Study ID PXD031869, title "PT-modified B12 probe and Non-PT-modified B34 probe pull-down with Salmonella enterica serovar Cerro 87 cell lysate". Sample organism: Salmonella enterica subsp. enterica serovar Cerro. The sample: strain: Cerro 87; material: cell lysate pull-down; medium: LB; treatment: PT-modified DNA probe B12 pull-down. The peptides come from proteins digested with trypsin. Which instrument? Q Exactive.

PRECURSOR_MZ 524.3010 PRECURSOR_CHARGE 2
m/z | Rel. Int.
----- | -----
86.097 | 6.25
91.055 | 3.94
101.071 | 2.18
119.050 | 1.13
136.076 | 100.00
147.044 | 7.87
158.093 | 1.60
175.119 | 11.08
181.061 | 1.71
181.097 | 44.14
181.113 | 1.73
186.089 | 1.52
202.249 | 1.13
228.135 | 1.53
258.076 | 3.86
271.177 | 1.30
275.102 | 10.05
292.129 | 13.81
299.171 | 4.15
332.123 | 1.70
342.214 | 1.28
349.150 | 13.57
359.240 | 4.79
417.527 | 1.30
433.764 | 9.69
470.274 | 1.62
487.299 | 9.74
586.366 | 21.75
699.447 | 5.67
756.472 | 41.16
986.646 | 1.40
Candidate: YQGIVQALR
Conf.: 99%
Close rivals: nothing close
Formula: C47H78N14O13
Precursor mass error: +0.2 ppm
Matched intensity: 77%
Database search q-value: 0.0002
Residues whose order the peaks leave open: Y1-Q2, A7-L8
Ions assigned: 86.097 [imm. L/I], 101.071 [imm. Q], 136.076 [imm. Y], 158.093 [y1-NH3], 175.119 [y1], 186.089 [internal QG], 228.135 [internal VQ], 271.177 [y2-NH3], 275.102 [b2-NH3], 292.129 [b2], 299.171 [internal QGI], 332.123 [b3-NH3], 342.214 [y3-NH3], 349.150 [b3], 359.240 [y3], 470.274 [y4-NH3], 487.299 [y4], 586.366 [y5], 699.447 [y6], 756.472 [y7]